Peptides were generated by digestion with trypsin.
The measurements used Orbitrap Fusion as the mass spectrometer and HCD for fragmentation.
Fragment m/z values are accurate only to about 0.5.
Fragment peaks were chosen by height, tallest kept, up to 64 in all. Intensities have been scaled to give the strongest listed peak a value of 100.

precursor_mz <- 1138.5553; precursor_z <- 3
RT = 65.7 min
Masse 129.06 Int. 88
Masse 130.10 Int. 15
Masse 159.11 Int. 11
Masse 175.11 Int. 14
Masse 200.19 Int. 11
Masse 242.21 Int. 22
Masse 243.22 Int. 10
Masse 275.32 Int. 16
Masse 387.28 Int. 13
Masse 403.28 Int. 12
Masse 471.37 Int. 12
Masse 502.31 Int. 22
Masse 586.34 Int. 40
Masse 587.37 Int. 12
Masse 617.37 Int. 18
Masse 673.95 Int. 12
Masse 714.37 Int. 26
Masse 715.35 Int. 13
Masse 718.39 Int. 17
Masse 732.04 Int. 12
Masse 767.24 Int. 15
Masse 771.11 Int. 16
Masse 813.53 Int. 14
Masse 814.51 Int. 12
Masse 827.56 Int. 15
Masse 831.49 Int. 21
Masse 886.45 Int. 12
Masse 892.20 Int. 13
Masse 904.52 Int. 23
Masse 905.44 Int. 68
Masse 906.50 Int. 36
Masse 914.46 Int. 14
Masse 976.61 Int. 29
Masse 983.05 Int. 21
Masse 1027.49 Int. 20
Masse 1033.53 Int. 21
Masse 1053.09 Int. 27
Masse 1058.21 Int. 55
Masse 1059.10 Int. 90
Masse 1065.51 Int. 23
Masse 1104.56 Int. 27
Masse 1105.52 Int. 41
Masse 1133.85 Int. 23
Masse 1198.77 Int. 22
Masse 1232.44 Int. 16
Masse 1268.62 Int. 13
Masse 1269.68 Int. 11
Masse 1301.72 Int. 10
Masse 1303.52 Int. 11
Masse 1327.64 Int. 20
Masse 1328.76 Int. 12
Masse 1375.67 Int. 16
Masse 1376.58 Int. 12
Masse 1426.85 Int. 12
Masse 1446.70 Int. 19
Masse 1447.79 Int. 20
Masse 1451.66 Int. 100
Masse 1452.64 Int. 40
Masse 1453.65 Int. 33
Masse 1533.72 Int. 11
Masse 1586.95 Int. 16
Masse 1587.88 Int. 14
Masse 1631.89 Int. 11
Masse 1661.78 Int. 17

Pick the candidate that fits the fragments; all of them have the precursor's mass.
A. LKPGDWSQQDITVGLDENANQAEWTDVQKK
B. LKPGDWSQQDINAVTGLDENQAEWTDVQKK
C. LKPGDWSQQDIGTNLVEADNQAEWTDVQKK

The answer is C. The counts of b and y ions that match are 14 for A, 16 for B and 21 for C.

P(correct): 99%
Assignments: y(1)-H2O (129.06), imm(W) (159.11), b(2) (242.21), y(2) (275.32), y(3) (403.28), y(4) (502.31), y(5) (617.37), y(11)²⁺ (673.95), y(6) (718.39), b(14)²⁺ (771.11), b(15)²⁺ (827.56), y(14)²⁺ (831.49), y(7)-H2O (886.45), y(7) (904.52), y(8) (1033.53), y(28)³⁺ (1058.21), y(9) (1104.56), b(11) (1268.62), b(11) 13C (1269.68), b(13) (1426.85), b(26)-H2O²⁺ (1447.79), y(28)²⁺ (1586.95), y(14) (1661.78)